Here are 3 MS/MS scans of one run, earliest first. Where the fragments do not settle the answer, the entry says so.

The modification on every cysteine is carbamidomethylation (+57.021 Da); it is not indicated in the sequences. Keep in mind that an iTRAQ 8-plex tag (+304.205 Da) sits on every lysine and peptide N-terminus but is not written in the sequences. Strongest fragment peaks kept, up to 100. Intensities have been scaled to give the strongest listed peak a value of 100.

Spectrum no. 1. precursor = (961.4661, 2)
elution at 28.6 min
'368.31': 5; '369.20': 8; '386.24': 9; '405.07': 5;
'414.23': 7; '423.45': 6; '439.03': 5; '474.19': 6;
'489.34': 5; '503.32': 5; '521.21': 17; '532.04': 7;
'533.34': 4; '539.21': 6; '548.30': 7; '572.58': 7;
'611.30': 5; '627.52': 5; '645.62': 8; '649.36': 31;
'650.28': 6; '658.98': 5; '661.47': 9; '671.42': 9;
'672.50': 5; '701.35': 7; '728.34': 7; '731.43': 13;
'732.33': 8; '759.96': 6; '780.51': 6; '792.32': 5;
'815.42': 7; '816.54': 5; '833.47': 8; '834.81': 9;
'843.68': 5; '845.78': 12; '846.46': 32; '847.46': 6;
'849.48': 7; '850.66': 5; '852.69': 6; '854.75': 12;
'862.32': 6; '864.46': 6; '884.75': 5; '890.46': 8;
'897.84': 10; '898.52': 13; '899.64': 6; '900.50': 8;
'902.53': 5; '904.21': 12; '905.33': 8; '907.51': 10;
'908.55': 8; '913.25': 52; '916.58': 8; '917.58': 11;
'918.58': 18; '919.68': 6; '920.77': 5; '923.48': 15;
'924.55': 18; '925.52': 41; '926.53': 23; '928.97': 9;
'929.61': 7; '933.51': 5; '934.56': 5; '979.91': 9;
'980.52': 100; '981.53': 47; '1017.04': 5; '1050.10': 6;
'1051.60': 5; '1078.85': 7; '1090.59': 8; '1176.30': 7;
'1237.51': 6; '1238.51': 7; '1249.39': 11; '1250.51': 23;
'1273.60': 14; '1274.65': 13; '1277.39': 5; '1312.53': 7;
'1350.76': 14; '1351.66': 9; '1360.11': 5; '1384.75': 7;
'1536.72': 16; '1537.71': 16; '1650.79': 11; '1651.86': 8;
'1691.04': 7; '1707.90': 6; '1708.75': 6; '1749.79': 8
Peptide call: TDQPSM(+15.99)PGDTSVNGPV
Posterior probability: 0.90
Mods: oxidation on M6
Molecular formula: C72[13C]7H128N21[15N]O31S
Monoisotopic mass: 1920.9042 Da
Backbone bonds with an ion: 8 of 15
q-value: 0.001
Measured neutral mass: 1920.918 Da
Annotated peaks: 368.31 y4-H2O | 369.20 y4-NH3 | 386.24 y4 | 503.32 b2-H2O | 521.21 b2 | 649.36 b3 | 650.28 b3 isotope | 728.34 b4-H2O | 815.42 b5-H2O | 833.47 b5 | 924.55 y10-H2O | 925.52 y10-NH3 | 926.53 y10-NH3 isotope | 980.52 b6 | 981.53 b6 isotope | 1273.60 y13 | 1274.65 y13 isotope | 1350.76 b10 | 1351.66 b10 isotope | 1536.72 b12 | 1537.71 b12 isotope | 1650.79 b13 | 1651.86 b13 isotope | 1707.90 b14 | 1708.75 b14 isotope

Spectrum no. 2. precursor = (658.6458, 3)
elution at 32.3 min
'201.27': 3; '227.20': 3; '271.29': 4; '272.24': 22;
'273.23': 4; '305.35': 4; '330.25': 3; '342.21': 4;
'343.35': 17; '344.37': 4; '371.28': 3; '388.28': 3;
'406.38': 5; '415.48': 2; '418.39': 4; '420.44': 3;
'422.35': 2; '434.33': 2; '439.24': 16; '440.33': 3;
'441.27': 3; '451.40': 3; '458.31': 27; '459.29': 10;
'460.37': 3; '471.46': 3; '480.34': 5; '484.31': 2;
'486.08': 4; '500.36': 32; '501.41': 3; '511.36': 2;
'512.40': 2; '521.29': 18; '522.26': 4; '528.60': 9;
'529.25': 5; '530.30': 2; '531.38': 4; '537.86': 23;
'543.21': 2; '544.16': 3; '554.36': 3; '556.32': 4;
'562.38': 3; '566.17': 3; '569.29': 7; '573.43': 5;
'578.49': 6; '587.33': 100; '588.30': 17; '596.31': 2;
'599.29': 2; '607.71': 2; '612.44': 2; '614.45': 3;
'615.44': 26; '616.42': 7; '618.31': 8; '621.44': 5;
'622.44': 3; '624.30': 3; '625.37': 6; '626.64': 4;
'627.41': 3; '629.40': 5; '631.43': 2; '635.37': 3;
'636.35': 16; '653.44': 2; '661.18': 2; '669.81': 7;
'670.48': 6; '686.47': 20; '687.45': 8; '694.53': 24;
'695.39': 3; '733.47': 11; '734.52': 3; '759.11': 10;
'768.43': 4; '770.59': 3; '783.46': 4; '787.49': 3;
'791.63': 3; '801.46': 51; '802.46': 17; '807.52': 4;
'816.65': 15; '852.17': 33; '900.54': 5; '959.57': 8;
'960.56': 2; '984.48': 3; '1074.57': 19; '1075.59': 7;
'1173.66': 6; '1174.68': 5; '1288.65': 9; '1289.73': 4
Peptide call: TDDPPEDVDVEDAPR
Posterior probability: 0.99
Mods: only the fixed ones
Molecular formula: C75[13C]7H128N21[15N]O34
Monoisotopic mass: 1972.9168 Da
Backbone bonds with an ion: 12 of 14
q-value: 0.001
Measured neutral mass: 1972.916 Da
Annotated peaks: 272.24 y2 | 343.35 y3 | 406.38 b1 | 458.31 y4 | 459.29 y4 isotope | 521.29 b2 | 522.26 b2 isotope | 537.86 b7^2+ | 569.29 y5-H2O | 587.33 y5 | 588.30 y5 isotope | 618.31 b3-H2O | 621.44 y11^2+ | 636.35 b3 | 686.47 y6 | 687.45 y6 isotope | 694.53 b10^2+ | 733.47 b4 | 734.52 b4 isotope | 759.11 b11^2+ | 801.46 y7 | 802.46 y7 isotope | 816.65 b12^2+ | 852.17 b13^2+ | 900.54 y8 | 959.57 b6 | 960.56 b6 isotope | 1074.57 b7 | 1075.59 b7 isotope | 1173.66 b8 | 1174.68 b8 isotope | 1288.65 b9 | 1289.73 b9 isotope

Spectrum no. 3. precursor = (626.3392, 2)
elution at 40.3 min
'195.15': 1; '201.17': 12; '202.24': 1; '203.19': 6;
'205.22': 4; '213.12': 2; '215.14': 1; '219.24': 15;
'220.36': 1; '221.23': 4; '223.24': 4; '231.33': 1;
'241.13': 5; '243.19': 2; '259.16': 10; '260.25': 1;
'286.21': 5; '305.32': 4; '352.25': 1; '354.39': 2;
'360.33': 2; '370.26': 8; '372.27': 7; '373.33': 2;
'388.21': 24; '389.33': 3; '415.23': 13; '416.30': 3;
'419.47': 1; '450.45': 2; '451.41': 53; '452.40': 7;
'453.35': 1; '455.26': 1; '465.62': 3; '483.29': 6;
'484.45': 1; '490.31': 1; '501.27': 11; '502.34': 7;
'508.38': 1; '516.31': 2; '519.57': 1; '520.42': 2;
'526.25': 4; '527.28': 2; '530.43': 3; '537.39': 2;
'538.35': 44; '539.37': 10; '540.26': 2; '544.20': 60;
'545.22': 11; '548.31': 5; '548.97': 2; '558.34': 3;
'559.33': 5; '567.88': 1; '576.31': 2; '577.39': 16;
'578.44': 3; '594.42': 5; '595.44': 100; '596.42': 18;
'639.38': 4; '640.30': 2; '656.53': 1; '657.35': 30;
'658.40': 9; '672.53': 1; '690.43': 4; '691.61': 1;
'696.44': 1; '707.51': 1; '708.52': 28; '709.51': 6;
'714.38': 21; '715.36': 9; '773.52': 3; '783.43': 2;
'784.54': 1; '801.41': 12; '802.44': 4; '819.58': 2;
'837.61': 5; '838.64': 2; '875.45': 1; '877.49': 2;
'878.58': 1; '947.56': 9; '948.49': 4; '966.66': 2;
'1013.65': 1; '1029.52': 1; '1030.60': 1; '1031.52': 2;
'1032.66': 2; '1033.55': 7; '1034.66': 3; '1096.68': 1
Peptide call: no confident match
Measured neutral mass: 1250.664 Da

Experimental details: The sample was sourced from Rattus rattus. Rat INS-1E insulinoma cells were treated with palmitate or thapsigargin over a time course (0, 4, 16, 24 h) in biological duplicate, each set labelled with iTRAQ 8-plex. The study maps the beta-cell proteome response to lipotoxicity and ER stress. Recorded for this sample: material: INS-1E insulinoma cells; strain: INS-1E. Enzyme: trypsin. Fragmentation: CID; instrument: LTQ Orbitrap Velos. Fragment m/z values are accurate only to about 0.5.